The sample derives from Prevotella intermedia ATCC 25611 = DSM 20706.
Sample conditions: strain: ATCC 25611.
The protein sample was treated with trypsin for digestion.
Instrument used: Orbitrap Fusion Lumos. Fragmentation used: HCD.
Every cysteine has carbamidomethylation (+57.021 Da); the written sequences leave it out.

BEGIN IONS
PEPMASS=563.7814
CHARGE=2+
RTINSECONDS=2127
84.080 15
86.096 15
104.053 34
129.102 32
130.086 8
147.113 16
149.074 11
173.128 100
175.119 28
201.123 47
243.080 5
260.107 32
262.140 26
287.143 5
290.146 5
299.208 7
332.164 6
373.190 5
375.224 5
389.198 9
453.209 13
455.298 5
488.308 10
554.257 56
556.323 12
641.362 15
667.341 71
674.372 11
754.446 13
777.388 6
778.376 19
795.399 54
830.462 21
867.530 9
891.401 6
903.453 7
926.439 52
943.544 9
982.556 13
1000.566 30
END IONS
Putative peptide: SLMQLTYDR
Posterior probability: 99%
Alternatives: -
Formula: C48H79N13O16S
Error: -0.5 ppm
Bonds covered: 7 of 8
Order taken from the database: S1-L2
Ions assigned: y1 = 175.12 | y2 = 290.15 | y3 = 453.21 | y4 = 554.26 | y5 = 667.34 | y6 = 795.40 | y7 = 926.44 | b2 = 201.12 | b3 = 332.16 | y6-H2O = 777.39 | y6-NH3 = 778.38 | y6-H2O^2+ = 389.20 | a2 = 173.13 | int MQ = 260.11 | int LMQ = 373.19 | imm(L/I) = 86.10 | imm(M) = 104.05